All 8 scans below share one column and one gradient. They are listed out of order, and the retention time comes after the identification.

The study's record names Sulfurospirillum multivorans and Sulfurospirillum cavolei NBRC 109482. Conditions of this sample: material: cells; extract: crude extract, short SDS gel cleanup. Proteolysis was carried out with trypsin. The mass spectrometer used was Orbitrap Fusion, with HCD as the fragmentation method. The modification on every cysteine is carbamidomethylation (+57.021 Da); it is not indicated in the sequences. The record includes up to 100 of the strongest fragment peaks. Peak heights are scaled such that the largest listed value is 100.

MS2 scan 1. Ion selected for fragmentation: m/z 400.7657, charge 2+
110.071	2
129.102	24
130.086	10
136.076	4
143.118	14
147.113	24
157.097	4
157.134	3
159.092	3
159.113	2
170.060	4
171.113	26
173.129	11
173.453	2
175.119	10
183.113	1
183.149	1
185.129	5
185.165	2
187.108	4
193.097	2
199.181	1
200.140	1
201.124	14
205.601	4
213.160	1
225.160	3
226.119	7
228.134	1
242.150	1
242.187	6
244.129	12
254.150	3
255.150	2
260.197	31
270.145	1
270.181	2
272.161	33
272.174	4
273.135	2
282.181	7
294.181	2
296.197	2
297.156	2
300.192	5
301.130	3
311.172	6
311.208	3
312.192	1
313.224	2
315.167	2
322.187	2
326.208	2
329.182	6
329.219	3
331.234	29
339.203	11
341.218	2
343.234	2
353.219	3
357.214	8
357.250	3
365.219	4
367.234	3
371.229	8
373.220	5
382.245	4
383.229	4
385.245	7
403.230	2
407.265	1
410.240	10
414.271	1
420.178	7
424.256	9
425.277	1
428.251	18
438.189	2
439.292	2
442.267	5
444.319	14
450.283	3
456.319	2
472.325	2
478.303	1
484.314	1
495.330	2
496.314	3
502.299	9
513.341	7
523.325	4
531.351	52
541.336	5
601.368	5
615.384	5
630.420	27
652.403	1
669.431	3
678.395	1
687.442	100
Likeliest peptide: LGVSLALK, 0.99
Peak assignments:
129.102,y1-18
130.086,y1-17
143.118,a2
147.113,y1
157.097,int GV
157.134,int LA-28
159.113,int VS-28
171.113,b2
173.129,int SL-28
183.113,int SL-18
185.129,int LA
187.108,int VS
201.124,int SL
226.119,int GVS-18
242.187,a3
244.129,int GVS
254.150,int SLA-18
260.197,y2
270.181,b3
272.161,int SLA
282.181,int VSL-18
300.192,int VSL
313.224,y3-18
329.219,a4
331.234,y3
339.203,b4-18
357.214,b4
371.229,int VSLA
385.245,int SLAL
444.319,y4
513.341,y5-18
523.325,b6-18
531.351,y5
541.336,b6
630.420,y6
669.431,y7-18
687.442,y7
Eluted at 44.4 min

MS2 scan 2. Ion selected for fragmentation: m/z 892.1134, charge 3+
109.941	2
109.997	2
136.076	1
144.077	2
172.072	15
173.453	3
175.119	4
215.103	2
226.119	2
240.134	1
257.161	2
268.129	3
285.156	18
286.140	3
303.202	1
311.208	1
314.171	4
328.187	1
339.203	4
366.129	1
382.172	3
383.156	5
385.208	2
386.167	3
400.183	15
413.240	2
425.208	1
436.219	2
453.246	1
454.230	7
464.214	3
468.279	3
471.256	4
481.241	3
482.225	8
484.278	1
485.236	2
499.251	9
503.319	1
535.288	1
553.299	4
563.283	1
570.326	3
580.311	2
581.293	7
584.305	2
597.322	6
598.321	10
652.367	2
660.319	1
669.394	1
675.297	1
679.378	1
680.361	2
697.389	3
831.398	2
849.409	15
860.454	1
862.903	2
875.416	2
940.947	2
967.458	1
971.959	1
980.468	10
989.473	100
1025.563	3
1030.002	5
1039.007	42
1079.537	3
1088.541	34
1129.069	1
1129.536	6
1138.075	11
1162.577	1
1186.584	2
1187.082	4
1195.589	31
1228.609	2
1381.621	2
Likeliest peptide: NGIDVVVPVGTTGESATLDHDEHRR, 0.99
Peak assignments:
144.077,a2
172.072,b2
175.119,y1
215.103,int DV
257.161,a3
268.129,b3-17
285.156,b3
286.140,int GID
314.171,int DVV
328.187,int IDV
382.172,b4-18
383.156,b4-17
385.208,int GIDV
400.183,b4
413.240,int DVVV
425.208,y6^2
468.279,y3
471.256,a5
481.241,b5-18
482.225,b5-17
499.251,b5
570.326,a6
580.311,b6-18
581.293,b6-17
597.322,y4
598.321,b6
669.394,a7
679.378,b7-18
680.361,b7-17
697.389,b7
831.398,y6-18
849.409,y6
862.903,y15^2
940.947,y17^2
980.468,y18-18^2
989.473,y18^2
1030.002,y19-18^2
1039.007,y19^2
1079.537,y20-18^2
1088.541,y20^2
1129.069,y21-18^2
1138.075,y21^2
1186.584,y22-18^2
1187.082,y22-17^2
1195.589,y22^2
Eluted at 45.3 min

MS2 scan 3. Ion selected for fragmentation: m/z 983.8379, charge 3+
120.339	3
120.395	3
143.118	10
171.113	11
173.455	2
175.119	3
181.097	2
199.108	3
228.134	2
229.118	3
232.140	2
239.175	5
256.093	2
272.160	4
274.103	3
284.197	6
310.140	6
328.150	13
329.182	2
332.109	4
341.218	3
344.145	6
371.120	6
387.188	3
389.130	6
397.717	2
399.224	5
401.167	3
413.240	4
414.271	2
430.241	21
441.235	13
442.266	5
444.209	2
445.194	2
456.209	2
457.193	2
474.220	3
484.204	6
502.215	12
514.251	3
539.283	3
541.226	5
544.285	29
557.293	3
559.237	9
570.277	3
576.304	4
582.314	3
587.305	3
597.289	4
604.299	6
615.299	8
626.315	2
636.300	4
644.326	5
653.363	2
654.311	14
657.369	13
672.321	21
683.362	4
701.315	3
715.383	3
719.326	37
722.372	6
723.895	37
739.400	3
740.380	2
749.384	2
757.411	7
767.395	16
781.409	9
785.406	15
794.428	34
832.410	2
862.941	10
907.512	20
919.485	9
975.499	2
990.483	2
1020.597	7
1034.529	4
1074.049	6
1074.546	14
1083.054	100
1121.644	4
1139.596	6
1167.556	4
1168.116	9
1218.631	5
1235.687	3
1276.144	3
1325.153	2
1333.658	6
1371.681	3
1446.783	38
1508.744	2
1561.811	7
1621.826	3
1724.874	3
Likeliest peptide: GLIDDTGLPTELYDPNNTIIHINPTGR, 0.99
Peak assignments:
143.118,a2
171.113,b2
175.119,y1
181.097,int PT-18
199.108,int PT
228.134,int IN
229.118,int ID
232.140,y2
256.093,int DTG-18
272.160,int TGL
274.103,int DTG
284.197,b3
310.140,int PTE-18
328.150,int PTE
329.182,int NTI
332.109,int DDT
344.145,int IDD
387.188,int DTGL
389.130,int DDTG
397.717,y7^2
399.224,b4
430.241,y4
441.235,int LPTE
442.266,int NTII
445.194,int IDDT
514.251,b5
544.285,y5
587.305,a6
597.289,b6-18
604.299,int PTELY
615.299,b6
644.326,a7
653.363,int PNNTII
654.311,b7-18
657.369,y6
672.321,b7
715.383,y13-17^2
719.326,int PTELYD
723.895,y13^2
757.411,a8
767.395,b8-18
781.409,y14^2
785.406,b8
794.428,y7
862.941,y15^2
907.512,y8
919.485,y16^2
975.499,y17-17^2
1020.597,y9
1034.529,y18^2
1074.049,y19-18^2
1074.546,y19-17^2
1083.054,y19^2
1121.644,y10
1139.596,y20^2
1168.116,y21^2
1218.631,y22^2
1235.687,y11
1276.144,y23^2
1325.153,y24-17^2
1333.658,y24^2
1446.783,y13
1561.811,y14
1724.874,y15
Eluted at 78.3 min

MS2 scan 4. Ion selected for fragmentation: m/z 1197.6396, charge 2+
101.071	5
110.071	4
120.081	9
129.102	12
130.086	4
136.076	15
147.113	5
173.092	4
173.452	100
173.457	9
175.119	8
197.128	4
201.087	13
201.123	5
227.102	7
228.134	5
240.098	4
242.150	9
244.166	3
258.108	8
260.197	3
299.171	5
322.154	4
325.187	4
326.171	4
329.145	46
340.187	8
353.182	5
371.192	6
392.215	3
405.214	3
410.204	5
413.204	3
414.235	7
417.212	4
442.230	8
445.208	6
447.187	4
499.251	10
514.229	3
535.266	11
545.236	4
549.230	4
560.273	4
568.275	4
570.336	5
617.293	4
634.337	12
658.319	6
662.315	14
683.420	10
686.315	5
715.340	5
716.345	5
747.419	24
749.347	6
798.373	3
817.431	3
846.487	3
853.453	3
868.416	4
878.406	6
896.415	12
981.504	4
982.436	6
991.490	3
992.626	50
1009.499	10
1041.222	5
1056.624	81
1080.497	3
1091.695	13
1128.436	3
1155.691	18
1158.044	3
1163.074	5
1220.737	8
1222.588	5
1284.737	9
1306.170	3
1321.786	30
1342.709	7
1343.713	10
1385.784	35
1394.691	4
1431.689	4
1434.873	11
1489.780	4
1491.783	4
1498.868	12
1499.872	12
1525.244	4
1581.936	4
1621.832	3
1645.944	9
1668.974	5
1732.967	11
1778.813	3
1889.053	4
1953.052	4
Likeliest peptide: AEQIGYSFITEVPLVIVNVM[+15.9949]R, 0.99
Peak assignments:
101.071,Q immonium
120.081,F immonium
136.076,Y immonium
173.092,a2
175.119,y1
197.128,int VP
201.087,b2
240.098,int EQ-18
242.150,int QI
258.108,int EQ
299.171,int QIG
322.154,y2
326.171,int EVP
329.145,b3
353.182,int EQI-18
371.192,int EQI
414.235,a4
442.230,b4
499.251,b5
535.266,y4
570.336,y5-64
634.337,y5
662.315,b6
683.420,y6-64
747.419,y6
749.347,b7
846.487,y7
868.416,a8
878.406,b8-18
896.415,b8
981.504,a9
991.490,b9-18
992.626,y9-64
1009.499,b9
1056.624,y9
1091.695,y10-64
1155.691,y10
1220.737,y11-64
1284.737,y11
1321.786,y12-64
1385.784,y12
1434.873,y13-64
1498.868,y13
1499.872,y13+i
1581.936,y14-64
1645.944,y14
1668.974,y15-64
1732.967,y15
1889.053,y17-64
1953.052,y17
Eluted at 91.3 min

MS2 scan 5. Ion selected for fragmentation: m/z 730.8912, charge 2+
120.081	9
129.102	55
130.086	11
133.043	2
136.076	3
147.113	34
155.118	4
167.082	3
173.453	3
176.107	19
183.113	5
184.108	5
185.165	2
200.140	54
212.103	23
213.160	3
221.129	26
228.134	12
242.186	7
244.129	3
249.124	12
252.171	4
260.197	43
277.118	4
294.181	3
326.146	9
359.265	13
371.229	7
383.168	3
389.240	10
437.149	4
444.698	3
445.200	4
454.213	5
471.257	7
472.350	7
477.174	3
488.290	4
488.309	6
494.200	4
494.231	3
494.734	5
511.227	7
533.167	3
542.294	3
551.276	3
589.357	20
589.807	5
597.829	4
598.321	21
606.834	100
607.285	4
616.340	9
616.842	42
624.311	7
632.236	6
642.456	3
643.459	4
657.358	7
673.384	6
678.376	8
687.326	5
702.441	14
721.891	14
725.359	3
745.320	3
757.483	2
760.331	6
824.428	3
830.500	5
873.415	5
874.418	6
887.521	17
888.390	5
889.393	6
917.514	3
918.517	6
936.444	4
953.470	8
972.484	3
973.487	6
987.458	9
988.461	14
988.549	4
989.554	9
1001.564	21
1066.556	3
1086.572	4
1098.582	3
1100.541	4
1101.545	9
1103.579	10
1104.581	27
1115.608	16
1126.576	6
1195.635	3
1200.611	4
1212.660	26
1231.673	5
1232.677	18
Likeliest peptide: FTPNNGQITVEIK, 0.99
Peak assignments:
120.081,F immonium
129.102,y1-18
130.086,y1-17
147.113,y1
184.108,int PN-28
212.103,int PN
221.129,a2
242.186,y2-18
249.124,b2
260.197,y2
326.146,int PNN
371.229,y3-18
383.168,int PNNG
389.240,y3
488.309,y4
511.227,int PNNGQ
589.357,y5
597.829,y11-18^2
598.321,y11-17^2
606.834,y11^2
624.311,int PNNGQI
657.358,y12^2
702.441,y6
721.891,p-18^2
830.500,y7
887.521,y8
1001.564,y9
1098.582,y10-17
1115.608,y10
1195.635,y11-17
1212.660,y11
Probably co-isolated: NIKDACDAVIVLK/2 at m/z 729.90, with b2 228.134, y3 359.265, b4 471.257, y4 472.350, b5 542.294, y6 642.456, y7 757.483, b8 888.390, y8 917.514, b9 987.458, y9 988.549, b10 1100.541, y10 1103.579, y11 1231.673
Eluted at 44.4 min

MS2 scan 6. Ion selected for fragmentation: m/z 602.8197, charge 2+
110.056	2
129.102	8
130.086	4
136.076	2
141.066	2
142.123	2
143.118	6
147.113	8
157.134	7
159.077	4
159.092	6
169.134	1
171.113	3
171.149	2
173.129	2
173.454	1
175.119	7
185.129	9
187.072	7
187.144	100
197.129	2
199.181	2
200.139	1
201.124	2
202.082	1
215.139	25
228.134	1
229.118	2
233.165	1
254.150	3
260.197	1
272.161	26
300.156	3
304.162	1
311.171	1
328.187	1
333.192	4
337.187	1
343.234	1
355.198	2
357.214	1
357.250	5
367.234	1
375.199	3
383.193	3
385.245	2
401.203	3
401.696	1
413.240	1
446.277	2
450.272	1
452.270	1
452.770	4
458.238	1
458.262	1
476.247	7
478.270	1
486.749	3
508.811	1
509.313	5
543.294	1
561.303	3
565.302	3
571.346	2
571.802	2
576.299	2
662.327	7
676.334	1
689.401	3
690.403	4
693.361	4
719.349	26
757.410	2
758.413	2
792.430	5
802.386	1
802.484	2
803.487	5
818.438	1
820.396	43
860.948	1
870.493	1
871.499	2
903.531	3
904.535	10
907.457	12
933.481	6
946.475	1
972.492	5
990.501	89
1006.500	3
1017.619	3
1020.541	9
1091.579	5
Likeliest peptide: TIGLTGWTAER, 0.99
Peak assignments:
141.066,int TG-18
143.118,int IG-28
159.077,int TG
159.092,W immonium
171.113,int IG
175.119,y1
187.144,a2
197.129,b2-18
215.139,b2
254.150,b3-18
272.161,b3
304.162,y2
357.250,a4
367.234,b4-18
375.199,y3
385.245,b4
401.696,y7-18^2
458.238,y4-18
476.247,y4
486.749,y9-18^2
543.294,y10-18^2
662.327,y5
719.349,y6
802.386,y7-18
820.396,y7
933.481,y8
972.492,y9-18
990.501,y9
Probably co-isolated: IAIDVQSSMLK/2 at m/z 602.83, with y1 147.113, b2 185.129, y2 260.197, b4 413.240, y4 478.270, y5 565.302, y6 693.361, y7 792.430, y8 907.457, y9 1020.541, y10 1091.579
Eluted at 50.6 min

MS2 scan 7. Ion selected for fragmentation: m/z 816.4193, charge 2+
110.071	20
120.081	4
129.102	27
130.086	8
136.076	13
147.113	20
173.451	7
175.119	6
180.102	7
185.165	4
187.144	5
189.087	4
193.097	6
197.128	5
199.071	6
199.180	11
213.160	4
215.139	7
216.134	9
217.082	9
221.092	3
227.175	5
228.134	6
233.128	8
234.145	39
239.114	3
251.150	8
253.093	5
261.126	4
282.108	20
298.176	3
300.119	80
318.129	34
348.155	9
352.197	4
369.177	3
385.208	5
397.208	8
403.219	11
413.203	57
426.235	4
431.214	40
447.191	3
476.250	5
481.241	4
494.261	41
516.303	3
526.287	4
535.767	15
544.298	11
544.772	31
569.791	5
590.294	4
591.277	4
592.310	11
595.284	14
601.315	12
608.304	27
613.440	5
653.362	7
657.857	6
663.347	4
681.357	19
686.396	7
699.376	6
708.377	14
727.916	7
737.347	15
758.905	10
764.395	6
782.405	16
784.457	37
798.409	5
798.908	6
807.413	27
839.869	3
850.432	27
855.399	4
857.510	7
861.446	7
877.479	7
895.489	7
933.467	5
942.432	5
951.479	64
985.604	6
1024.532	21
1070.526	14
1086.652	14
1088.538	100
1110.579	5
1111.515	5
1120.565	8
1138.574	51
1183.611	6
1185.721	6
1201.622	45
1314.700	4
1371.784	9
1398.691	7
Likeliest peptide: DTTIIHTLENPYSK, 0.99
Peak assignments:
110.071,H immonium
129.102,y1-18
130.086,y1-17
136.076,Y immonium
147.113,y1
187.144,int TI-28
189.087,a2
197.128,int TI-18
199.071,b2-18
199.180,int II-28
215.139,int TI
216.134,y2-18
217.082,b2
227.175,int II
233.128,int PY-28
234.145,y2
239.114,int HT
251.150,int IH
261.126,int PY
300.119,b3-18
318.129,b3
348.155,int PYS
352.197,int IHT
397.208,y3
403.219,a4
413.203,b4-18
431.214,b4
476.250,y4-18
481.241,int HTLE
494.261,y4
516.303,a5
526.287,b5-18
535.767,y9-18^2
544.298,b5
544.772,y9^2
569.791,b10^2
590.294,y5-18
591.277,y5-17
592.310,y10-18^2
601.315,y10^2
608.304,y5
653.362,a6
657.857,y11^2
663.347,b6-18
681.357,b6
699.376,y12-18^2
708.377,y12^2
737.347,y6
758.905,y13^2
764.395,b7-18
782.405,b7
807.413,p-18^2
850.432,y7
877.479,b8-18
895.489,b8
933.467,y8-18
951.479,y8
1024.532,b9
1070.526,y9-18
1088.538,y9
1110.579,a10
1120.565,b10-18
1138.574,b10
1183.611,y10-18
1201.622,y10
1314.700,y11
1398.691,b12
Eluted at 50.0 min

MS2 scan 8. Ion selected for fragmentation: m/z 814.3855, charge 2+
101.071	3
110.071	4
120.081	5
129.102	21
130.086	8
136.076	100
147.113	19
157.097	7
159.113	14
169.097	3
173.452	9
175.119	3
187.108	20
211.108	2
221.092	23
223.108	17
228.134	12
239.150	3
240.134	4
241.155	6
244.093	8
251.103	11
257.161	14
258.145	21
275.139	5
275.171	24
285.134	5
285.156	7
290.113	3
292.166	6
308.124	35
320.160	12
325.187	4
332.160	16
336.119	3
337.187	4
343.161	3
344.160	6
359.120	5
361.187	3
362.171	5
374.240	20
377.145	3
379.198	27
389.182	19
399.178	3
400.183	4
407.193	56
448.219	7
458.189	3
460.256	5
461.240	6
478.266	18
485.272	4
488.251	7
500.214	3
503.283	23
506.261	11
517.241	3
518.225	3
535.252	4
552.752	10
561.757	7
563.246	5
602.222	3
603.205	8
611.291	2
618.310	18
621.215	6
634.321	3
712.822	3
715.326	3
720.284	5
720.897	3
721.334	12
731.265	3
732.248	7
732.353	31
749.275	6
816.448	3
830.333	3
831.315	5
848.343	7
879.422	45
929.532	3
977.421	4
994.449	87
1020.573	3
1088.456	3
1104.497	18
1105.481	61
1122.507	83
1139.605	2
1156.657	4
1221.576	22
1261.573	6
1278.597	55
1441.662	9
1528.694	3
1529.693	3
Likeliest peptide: VSYGVQDFNDEVQK, 0.99
Peak assignments:
101.071,Q immonium
120.081,F immonium
129.102,y1-18
130.086,y1-17
136.076,Y immonium
147.113,y1
157.097,int GV
159.113,a2
169.097,b2-18
187.108,b2
221.092,int YG
223.108,int SY-28
228.134,int VQ
244.093,int QD
251.103,int SY
257.161,y2-18
258.145,y2-17
275.171,y2
285.156,int GVQ
290.113,int SYG-18
308.124,int SYG
320.160,int YGV
332.160,b3-18
343.161,int VQD
359.120,int NDE
374.240,y3
377.145,int DFN
379.198,a4
389.182,b4-18
400.183,int GVQD
407.193,b4
448.219,int YGVQ
458.189,int NDEV
478.266,a5
485.272,y4-18
488.251,b5-18
503.283,y4
506.261,b5
552.752,y9-18^2
561.757,y9^2
611.291,y10^2
618.310,y5
634.321,b6
712.822,y12-17^2
715.326,y6-17
721.334,y12^2
732.353,y6
879.422,y7
977.421,y8-17
994.449,y8
1104.497,y9-18
1105.481,y9-17
1122.507,y9
1221.576,y10
1261.573,y11-17
1278.597,y11
1441.662,y12
1528.694,y13
1529.693,y13+i
Eluted at 45.3 min